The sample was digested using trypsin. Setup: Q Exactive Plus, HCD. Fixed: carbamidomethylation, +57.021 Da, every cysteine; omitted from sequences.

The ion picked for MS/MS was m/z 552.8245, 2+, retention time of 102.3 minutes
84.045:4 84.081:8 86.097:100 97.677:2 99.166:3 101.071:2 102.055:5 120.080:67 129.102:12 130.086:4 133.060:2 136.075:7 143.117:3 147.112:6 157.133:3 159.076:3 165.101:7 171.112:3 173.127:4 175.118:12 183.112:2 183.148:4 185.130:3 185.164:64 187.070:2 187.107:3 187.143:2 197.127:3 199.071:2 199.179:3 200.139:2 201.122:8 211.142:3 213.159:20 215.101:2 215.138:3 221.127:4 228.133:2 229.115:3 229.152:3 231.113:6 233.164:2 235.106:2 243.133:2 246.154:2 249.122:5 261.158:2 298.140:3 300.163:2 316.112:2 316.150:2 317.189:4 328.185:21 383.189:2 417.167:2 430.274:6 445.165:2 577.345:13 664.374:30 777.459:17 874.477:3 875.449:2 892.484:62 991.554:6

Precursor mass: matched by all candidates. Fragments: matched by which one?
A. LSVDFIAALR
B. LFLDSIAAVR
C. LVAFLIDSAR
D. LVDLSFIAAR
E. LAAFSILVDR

Selected: D, LVDLSFIAAR.

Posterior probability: 99%
Ions assigned:
86.097,imm. L/I
120.080,imm. F
157.133,int IA-CO
173.127,int LS-CO
175.118,y1
183.112,int LS-H2O
185.130,int IA
185.164,a2
187.107,int VD-CO
201.122,int LS
213.159,b2
215.101,int VD
229.115,int DL
233.164,int FI-CO
235.106,int SF
246.154,y2
261.158,int FI
298.140,int DLS-H2O
300.163,y3-NH3
316.150,int DLS
317.189,y3
328.185,b3
430.274,y4
577.345,y5
664.374,y6
777.459,y7
874.477,y8-H2O
875.449,y8-NH3
892.484,y8
991.554,y9